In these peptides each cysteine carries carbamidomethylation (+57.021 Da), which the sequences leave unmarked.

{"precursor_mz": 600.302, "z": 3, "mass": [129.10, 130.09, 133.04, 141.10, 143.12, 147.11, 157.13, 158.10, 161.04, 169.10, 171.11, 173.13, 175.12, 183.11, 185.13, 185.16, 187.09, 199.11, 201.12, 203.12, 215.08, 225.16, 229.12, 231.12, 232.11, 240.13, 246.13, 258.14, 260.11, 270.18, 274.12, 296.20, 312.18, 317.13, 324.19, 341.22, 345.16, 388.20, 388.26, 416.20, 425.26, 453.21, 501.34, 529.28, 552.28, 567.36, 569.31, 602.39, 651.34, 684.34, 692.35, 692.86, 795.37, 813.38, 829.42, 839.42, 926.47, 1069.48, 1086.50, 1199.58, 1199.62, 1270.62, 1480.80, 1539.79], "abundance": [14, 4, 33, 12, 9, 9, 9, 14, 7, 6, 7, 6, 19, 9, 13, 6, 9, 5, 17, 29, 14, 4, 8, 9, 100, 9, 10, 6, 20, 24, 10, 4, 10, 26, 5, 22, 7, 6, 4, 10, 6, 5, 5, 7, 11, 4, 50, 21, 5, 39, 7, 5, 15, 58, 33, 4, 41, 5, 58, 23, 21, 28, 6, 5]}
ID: CVGVIALCLEDGSLHR
Chance of being right: 0.99
Modified residues: only the fixed ones | Chemical formula: C75H127N23O24S2 | Matched intensity: 70% | Bonds covered: 13 of 15 | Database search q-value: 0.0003 | Protein match: succinate dehydrogenase (NEMVEDRAFT_v1g113343, A7SCJ3) | Taxon: Nematostella vectensis | Order not fixed by the main ion series: C1-V2, G12-S13
Ions assigned: 232.11 -> a2, 1086.50 -> y9, 813.38 -> y7, 569.31 -> y5, 926.47 -> y8, 684.34 -> y6, 133.04 -> a1, 1270.62 -> y11, 317.13 -> b3, 270.18 -> internal GVI, 1199.58 -> y10, 341.22 -> internal GVIA, 260.11 -> b2, 175.12 -> y1, 201.12 -> internal SL, 795.37 -> y7-H2O, 185.13 -> internal IA, 416.20 -> b4, 312.18 -> y2, 246.13 -> internal LC-CO, 274.12 -> internal LC, 183.11 -> internal SL-H2O, 157.13 -> internal IA-CO, 240.13 -> internal GSL-H2O, 692.35 -> y12++, 529.28 -> b5, 345.16 -> internal ALC, 258.14 -> internal GSL, 388.20 -> a4, 425.26 -> y3, 173.13 -> internal SL-CO, 1539.79 -> y14

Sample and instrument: The sample derives from Nematostella vectensis. Digested with trypsin. These spectra were measured on Q Exactive. Fragment m/z values are singly charged equivalents where a charge could be assigned, and as recorded otherwise.